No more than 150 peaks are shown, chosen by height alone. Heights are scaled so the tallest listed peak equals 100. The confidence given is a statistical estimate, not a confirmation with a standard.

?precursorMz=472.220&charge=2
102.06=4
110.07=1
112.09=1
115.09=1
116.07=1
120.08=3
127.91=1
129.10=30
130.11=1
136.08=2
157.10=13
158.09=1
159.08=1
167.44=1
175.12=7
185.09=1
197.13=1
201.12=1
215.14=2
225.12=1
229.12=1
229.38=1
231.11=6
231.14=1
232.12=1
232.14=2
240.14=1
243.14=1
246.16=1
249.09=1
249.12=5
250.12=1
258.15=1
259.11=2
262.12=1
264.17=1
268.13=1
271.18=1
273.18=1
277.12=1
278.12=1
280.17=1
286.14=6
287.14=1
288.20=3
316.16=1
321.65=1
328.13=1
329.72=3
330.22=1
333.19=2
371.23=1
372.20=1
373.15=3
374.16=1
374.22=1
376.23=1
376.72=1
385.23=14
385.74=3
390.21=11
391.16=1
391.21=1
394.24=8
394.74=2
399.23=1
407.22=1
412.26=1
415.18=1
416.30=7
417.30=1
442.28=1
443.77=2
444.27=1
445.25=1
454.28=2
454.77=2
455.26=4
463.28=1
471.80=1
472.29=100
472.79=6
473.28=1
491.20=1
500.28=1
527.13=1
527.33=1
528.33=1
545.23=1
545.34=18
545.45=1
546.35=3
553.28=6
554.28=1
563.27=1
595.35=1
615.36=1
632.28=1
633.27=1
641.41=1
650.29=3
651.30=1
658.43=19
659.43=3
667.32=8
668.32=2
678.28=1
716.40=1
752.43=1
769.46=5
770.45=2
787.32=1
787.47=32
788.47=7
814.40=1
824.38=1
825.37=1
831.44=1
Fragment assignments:
175.12	y(1)
232.14	y(2)
333.19	y(3)
390.21	y(4)
553.28	y(5)
667.32	y(6)
277.12	b(2)
391.16	b(3)
158.09	y(1)-NH3
316.16	y(3)-NH3
372.20	y(4)-H2O
268.13	y(5)-H2O++
650.29	y(6)-NH3
259.11	b(2)-H2O
373.15	b(3)-H2O
102.06	a(1)
249.12	a(2)
112.09	imm R-NH3
120.08	imm F
136.08	imm Y
391.21	y(4) M+1
554.28	y(5) M+1
651.30	y(6)-NH3 M+1
Best candidate: EFNYGTGR [near certain, 99%]
Modified residues: none | Formula: C41H58N12O14 | Theoretical neutral mass: 942.4195 Da | Cleavages seen: 6 of 7 | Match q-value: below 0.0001 | Taxon: Nitratidesulfovibrio vulgaris | Order not fixed by the main ion series: E1-F2

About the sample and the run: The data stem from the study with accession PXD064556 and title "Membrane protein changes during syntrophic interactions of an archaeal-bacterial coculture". Species in the dataset: Nitratidesulfovibrio vulgaris str. Hildenborough and Methanococcus maripaludis S2. Sample conditions: material: whole cells; medium: CCMA medium, anaerobic, 37 °C; time: stationary phase. The peptides result from digestion with trypsin. For these measurements the instrument was Orbitrap Exploris 480 and fragmentation was done by HCD.